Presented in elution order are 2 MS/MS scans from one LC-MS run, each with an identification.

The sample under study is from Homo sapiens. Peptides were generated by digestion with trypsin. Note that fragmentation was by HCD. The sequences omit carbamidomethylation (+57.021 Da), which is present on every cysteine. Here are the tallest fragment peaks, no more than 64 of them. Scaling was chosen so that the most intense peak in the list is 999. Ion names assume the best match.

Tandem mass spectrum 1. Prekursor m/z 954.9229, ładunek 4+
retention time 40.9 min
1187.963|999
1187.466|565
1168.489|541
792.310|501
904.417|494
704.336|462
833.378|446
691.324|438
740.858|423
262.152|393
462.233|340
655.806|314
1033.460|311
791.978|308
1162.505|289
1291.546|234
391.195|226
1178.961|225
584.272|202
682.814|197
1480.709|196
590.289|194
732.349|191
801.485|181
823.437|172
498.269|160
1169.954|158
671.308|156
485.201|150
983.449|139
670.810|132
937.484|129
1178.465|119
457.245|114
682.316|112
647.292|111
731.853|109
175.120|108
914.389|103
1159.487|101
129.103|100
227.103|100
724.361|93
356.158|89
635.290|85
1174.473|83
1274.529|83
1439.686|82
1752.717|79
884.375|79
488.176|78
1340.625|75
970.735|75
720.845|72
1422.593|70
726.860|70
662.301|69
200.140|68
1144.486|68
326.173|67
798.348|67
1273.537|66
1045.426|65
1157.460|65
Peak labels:
175.120	y1 +R
262.152	y2 +S
391.195	y3 +E
462.233	y4 +A
590.289	y5 +Q
704.336	y6 +N
833.378	y7 +E
904.417	y8 +A
1033.460	y9 +E
1162.505	y10 +E
1291.546	y11 +E
1422.593	y12 +M
1752.717	y15 +SEN
1168.489	y21++
983.449	b20++
1144.486	y10-H2O
1273.537	y11-H2O
1274.529	y11-NH3
1159.487	y21-H2O++
647.292	b13-H2O++
682.814	b14-H2O++
732.349	b15-H2O++
227.103	int EP
326.173	int PEV
356.158	int PSGN
485.201	int PSGNE
584.272	int PSGNEV
Candidates:
* (ac)-AKQEPEVNGGSGDAVPSGNEVSENMEEEAENQAESR: 90%
Error: +8.5 ppm
From protein: Nuclear autoantigenic sperm protein (NASP, P49321)
Residues: 735-770

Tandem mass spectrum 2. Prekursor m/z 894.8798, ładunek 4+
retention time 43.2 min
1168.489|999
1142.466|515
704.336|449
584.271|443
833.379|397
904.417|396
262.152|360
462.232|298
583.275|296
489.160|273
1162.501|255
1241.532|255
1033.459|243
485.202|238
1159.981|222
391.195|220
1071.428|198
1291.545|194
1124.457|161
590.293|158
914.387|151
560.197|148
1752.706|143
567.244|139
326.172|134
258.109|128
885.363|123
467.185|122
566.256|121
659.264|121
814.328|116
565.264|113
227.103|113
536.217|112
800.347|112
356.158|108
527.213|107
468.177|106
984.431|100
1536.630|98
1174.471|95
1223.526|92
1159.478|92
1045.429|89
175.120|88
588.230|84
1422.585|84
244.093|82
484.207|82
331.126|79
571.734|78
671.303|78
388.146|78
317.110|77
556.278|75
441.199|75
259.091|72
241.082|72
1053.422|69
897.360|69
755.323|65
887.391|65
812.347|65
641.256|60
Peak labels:
175.120	y1 +R
262.152	y2 +S
391.195	y3 +E
462.232	y4 +A
590.293	y5 +Q
704.336	y6 +N
833.379	y7 +E
904.417	y8 +A
1033.459	y9 +E
1162.501	y10 +E
1291.545	y11 +E
1422.585	y12 +M
1536.630	y13 +N
1752.706	y15 +SE
1168.489	y21++
258.109	b2 +QE
484.207	b4 +PE
583.275	b5 +V
755.323	b7 +N(deam)G
812.347	b8 +G
1071.428	b11 +SGD
1142.466	b12 +A
1241.532	b13 +V
887.391	y8-NH3
1159.478	y21-H2O++
1159.981	y21-NH3++
241.082	b2-NH3
565.264	b5-H2O
1053.422	b11-H2O
1124.457	b12-H2O
1223.526	b13-H2O
227.103	int EP
244.093	int NE
317.110	int N(deam)GGS
326.172	int PEV
331.126	int SEN
356.158	int PSGN
388.146	int SGNE
441.199	int PEVN(deam)
485.202	int PSGNE
584.271	int PSGNEV
Candidates:
* QEPEVN(deam)GGSGDAVPSGNEVSENMEEEAENQAESR: 99%
Error: +5.2 ppm
From protein: Nuclear autoantigenic sperm protein (NASP, P49321)
Residues: 737-770